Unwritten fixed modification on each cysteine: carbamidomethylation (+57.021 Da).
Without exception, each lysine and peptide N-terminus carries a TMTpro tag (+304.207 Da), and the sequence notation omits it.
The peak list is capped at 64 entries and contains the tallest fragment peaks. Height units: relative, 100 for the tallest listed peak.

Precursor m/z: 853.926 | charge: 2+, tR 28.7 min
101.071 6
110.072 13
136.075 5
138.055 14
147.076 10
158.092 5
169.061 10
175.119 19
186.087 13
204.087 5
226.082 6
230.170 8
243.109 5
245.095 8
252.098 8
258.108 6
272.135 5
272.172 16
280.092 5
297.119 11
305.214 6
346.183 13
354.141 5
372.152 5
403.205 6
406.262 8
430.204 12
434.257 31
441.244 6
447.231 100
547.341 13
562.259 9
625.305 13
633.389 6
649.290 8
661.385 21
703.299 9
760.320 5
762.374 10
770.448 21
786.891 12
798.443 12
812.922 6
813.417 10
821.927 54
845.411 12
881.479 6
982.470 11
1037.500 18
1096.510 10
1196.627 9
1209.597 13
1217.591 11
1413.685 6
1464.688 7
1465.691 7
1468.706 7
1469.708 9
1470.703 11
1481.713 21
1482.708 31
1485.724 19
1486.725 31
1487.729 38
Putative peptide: ELNHM(+15.99)LSDTGNR
Assignment confidence: 99%
Could also be: nothing close
Explained intensity: 50%
Bond coverage: 10 of 11
From protein: Protein S100-A16 (S100A16, Q96FQ6)
Position in protein: 45-56
Precursor neutral mass: 1705.837 Da
Order taken from the database: G10-N11
Explained peaks: 110.072: immonium H | 158.092: y1-NH3 | 175.119: y1 | 272.135: y2-NH3 | 305.214: whole tag | 346.183: y3 | 406.262: a1 | 430.204: y4-NH3 | 434.257: b1 | 447.231: y4 | 547.341: b2 | 562.259: y5 | 633.389: a3 | 649.290: y6 | 661.385: b3 | 762.374: y7 | 770.448: a4 | 798.443: b4 | 821.927: p-CH4SO++ | 845.411: p-NH3++ | 881.479: b5-CH4SO | 982.470: y9-CH4SO | 1096.510: y10-CH4SO | 1196.627: b8-CH4SO | 1209.597: y11-CH4SO

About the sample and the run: The material is from Homo sapiens. Proteins were digested with trypsin. Mass spectrometer Q Exactive, fragmentation HCD.